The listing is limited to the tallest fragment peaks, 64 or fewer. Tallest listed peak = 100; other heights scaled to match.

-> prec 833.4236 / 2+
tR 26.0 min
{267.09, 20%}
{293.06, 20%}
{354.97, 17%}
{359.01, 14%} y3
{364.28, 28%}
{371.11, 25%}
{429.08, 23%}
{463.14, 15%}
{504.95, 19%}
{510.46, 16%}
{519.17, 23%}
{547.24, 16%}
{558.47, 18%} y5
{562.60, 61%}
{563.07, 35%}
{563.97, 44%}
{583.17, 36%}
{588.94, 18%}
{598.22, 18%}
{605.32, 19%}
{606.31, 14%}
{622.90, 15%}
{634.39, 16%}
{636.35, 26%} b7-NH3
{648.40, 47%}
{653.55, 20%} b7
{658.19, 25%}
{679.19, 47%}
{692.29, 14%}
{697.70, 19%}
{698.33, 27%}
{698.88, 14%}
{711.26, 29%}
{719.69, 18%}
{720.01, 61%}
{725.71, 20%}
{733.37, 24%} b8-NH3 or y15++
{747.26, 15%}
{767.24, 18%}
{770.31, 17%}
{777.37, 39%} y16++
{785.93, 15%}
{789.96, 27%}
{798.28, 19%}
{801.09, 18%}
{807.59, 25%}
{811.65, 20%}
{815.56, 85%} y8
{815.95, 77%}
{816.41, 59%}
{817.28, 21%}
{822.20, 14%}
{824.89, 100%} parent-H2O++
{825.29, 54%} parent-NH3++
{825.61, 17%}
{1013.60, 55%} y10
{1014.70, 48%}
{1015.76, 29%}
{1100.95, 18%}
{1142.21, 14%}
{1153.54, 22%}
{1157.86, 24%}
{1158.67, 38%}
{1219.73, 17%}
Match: ISGNHGSPTASVAQSPR
Match probability: 99%
Modified residues: none
Elemental formula: C68H112N24O25
Calculated mass: 1664.8230 Da
Intensity explained: 24%
Cleavages seen: 5 of 16
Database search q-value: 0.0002
Measured neutral mass: 1664.833 Da

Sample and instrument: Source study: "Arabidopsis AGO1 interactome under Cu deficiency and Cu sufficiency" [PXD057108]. Species sampled: Arabidopsis thaliana. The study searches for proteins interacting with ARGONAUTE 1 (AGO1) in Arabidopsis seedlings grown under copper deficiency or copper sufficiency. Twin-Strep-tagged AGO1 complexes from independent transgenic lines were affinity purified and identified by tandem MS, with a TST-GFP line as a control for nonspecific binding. The sample: strain: Col-0; material: seedlings; time: 12 days growth; extract: Strep-Tactin affinity purification of TST-AGO1 complexes. The protease here was trypsin. Instrument used: Orbitrap Fusion. Fragmentation used: CID. Fragment m/z values are accurate only to about 0.5.